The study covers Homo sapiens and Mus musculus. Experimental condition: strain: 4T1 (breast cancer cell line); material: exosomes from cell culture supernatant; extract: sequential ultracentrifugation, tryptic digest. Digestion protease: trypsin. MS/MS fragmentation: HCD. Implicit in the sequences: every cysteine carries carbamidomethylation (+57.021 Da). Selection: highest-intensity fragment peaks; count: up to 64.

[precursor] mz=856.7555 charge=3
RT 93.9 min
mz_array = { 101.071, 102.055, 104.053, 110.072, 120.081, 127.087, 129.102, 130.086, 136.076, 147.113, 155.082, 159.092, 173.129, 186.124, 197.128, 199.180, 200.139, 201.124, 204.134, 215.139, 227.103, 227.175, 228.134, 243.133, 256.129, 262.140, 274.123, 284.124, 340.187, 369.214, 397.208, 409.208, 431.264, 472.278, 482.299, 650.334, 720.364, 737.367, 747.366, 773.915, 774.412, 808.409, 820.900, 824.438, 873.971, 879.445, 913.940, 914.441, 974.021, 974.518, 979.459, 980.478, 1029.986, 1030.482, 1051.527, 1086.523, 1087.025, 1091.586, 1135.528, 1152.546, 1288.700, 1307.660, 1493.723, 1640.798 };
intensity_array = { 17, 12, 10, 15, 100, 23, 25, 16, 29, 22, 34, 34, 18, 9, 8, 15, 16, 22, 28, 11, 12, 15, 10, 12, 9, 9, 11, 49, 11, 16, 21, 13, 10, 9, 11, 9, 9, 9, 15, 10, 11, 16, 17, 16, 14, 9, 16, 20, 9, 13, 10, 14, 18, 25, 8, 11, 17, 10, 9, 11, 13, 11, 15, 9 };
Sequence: GPELLTMWFGESEANVREIFDK, probability 0.99
Calculated monoisotopic mass: 2567.2366 Da
Precursor error: +3.1 ppm
Matched intensity: 63%
Source protein: Transitional endoplasmic reticulum ATPase (VCP, P55072)
Protein positions: 544-565
Organism: Homo sapiens
Neutral mass: 2567.245 Da
Order taken from the database: G1-P2, G10-E11, S12-E13, A14-I19
Labelled peaks:
* 120.081 = imm. F
* 284.124 = b3+
* 155.082 = b2+
* 159.092 = imm. W
* 1030.482 = y17++ isotope
* 129.102 = y1-H2O+
* 127.087 = a2+
* 147.113 = y1+
* 397.208 = b4+
* 914.441 = y15++ isotope
* 1029.986 = y17++
* 1087.025 = y18++ isotope
* 820.900 = y14++
* 130.086 = y1-NH3+
* 913.940 = y15++
* 369.214 = a4+
* 1493.723 = y13+
* 227.175 = internal LL
* 199.180 = internal LL-CO
* 747.366 = y13++
* 409.208 = y3+
* 102.055 = imm. E
* 243.133 = internal EL
* 227.103 = internal PE
* 215.139 = internal LT
* 1307.660 = y11+
* 1086.523 = y18++
* 340.187 = internal PEL
* 979.459 = y16++
* 1091.586 = y9+
* 104.053 = imm. M
* 1640.798 = y14+
* 256.129 = a3+
* 262.140 = y2+
* 197.128 = internal LT-H2O